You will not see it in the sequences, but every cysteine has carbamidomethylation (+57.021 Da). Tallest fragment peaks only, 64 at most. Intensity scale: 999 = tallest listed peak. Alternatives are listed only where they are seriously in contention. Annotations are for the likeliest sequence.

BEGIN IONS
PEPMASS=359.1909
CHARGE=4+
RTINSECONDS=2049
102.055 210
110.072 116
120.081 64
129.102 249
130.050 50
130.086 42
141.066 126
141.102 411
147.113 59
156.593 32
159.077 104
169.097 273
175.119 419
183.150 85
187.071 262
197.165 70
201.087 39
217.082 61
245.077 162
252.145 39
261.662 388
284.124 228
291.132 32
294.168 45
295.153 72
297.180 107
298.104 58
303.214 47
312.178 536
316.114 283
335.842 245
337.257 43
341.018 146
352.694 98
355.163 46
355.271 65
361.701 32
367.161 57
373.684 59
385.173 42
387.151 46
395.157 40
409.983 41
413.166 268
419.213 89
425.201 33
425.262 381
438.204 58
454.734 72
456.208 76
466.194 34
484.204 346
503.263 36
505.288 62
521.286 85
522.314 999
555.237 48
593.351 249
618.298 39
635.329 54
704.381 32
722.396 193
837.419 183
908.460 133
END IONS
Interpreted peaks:
175.12  y1 +R
303.21  y2 +K
521.29  y4 +SM
635.33  y5 +N
355.27  b3 +KLL
252.15  y4-H2O 2+
618.30  y5-NH3
373.68  y6-H2O 2+
438.20  y7-H2O 2+
337.26  b3-H2O
102.06  E immonium
Sequence: KLLEGEENSMKR (prob. 0.90)
Molecular formula: C59H104N18O21S
Calculated monoisotopic mass: 1432.7344 Da
Mass error: +0.1 ppm
Backbone bonds with an ion: 5 of 11
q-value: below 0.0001
Observed mass: 1432.734 Da
Another precursor seems to contribute: APADEAPIHR (3+), giving b2 169.10, y2 312.18, b4 355.16, y3 425.26, b5 484.20, y4 522.31, y5 593.35, y6 722.40, y7 837.42, y8 908.46

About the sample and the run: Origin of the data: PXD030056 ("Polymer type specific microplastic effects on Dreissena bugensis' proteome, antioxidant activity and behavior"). Sample from Dreissena rostriformis bugensis. Recorded for this sample: material: digestive gland. Digest: trypsin. These spectra were measured on Q Exactive HF-X.